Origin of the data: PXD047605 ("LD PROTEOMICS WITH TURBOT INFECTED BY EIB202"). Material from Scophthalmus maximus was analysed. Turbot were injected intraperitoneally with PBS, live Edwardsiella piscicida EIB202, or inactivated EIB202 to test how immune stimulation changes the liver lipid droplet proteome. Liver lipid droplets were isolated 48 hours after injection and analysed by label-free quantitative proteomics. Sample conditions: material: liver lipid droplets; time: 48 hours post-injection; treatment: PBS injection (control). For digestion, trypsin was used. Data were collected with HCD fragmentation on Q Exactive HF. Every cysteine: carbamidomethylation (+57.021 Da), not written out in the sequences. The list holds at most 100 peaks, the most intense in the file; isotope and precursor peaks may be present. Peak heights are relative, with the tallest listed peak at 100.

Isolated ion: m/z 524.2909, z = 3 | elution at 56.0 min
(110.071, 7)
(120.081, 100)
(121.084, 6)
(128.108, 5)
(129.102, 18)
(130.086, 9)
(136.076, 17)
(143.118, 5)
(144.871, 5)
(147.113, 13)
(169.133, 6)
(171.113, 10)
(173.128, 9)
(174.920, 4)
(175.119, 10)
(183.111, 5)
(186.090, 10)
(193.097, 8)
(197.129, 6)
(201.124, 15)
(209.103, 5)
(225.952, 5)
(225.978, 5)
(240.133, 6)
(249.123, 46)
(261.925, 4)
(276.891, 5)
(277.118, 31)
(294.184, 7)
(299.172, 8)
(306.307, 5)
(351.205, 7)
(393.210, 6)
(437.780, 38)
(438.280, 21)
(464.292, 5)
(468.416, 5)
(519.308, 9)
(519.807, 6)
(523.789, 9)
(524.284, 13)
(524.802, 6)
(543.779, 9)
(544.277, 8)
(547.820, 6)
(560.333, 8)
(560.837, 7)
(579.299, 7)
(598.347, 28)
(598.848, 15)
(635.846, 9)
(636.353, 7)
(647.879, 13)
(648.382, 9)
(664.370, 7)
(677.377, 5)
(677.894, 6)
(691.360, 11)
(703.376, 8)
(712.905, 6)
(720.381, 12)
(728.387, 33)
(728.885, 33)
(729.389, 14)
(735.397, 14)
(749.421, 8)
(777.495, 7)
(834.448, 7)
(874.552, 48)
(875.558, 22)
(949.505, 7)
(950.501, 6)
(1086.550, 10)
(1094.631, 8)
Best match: FEVTGYPTLKIFR, probability 99%
Mods: none | Calculated mass: 1569.8555 Da | Precursor mass error: -3.0 ppm | Matched intensity: 51% | Cleavages seen: 7 of 12 | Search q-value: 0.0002 | Measured neutral mass: 1569.851 Da | Residues whose order the peaks leave open: F1-E2, T8-F12
Matched peaks: 120.081 imm(F) | 874.552 y7 | 249.123 a2 | 437.780 y7^2 | 277.118 b2 | 598.347 y10^2 | 875.558 y7 13C | 438.280 y7^2 13C | 136.076 imm(Y) | 201.124 int(VT) | 598.848 y10^2 13C | 647.879 y11^2 | 175.119 y1 | 519.308 y8^2 | 648.382 y11^2 13C | 173.128 int(VT-CO) | 1094.631 y9 | 777.495 y6 | 519.807 y8^2 13C | 121.084 imm(F) 13C | 547.820 y9^2 | 183.111 int(VT-H2O)
Further peaks fit a co-eluting peptide: LGQLAHDVAAELGFK (3+), giving 147.113 y1 | 171.113 b2 | 299.172 b3 | 351.205 y3 | 664.370 y6 | 834.448 b8 | 1086.550 y10